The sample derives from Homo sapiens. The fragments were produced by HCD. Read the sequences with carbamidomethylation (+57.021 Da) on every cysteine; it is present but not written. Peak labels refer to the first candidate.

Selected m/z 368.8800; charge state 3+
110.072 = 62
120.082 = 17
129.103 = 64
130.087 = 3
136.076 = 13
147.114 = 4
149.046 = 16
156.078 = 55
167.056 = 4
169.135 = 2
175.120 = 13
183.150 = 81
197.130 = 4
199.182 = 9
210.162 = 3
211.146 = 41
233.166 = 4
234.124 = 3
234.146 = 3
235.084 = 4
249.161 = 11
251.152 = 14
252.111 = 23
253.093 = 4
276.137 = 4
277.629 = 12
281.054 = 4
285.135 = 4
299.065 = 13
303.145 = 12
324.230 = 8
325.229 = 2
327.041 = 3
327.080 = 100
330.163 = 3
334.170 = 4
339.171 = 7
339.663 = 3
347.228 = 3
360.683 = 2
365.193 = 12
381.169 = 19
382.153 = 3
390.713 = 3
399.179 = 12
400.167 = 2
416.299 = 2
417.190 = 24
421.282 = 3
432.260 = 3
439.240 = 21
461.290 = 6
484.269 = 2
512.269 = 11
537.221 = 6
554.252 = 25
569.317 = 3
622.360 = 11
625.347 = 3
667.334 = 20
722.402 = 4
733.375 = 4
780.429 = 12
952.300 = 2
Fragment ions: 110.072 is immonium H | 120.082 is immonium F | 156.078 is y1 | 210.162 is b2-H2O | 211.146 is b2-NH3 | 277.629 is y4^2 | 285.135 is y2-H2O | 303.145 is y2 | 324.230 is internal-PLL | 325.229 is b3 | 334.170 is y5^2 | 365.193 is internal-LHN | 390.713 is y6^2 | 399.179 is y3-H2O | 400.167 is y3-NH3 | 417.190 is y3 | 421.282 is b4-NH3 | 439.240 is y7^2 | 461.290 is internal-PLLH | 537.221 is y4-NH3 | 554.252 is y4 | 667.334 is y5 | 722.402 is internal-PLLHNF
Top candidate: KVPLLHNFH, very likely
Modified residues: none
Calculated mass: 1103.6240 Da
Precursor mass error: -5.3 ppm
Matched intensity: 42%
Bonds covered: 7 of 8
Source protein: Squalene synthase (FDFT1, P37268)
Precursor neutral mass: 1103.618 Da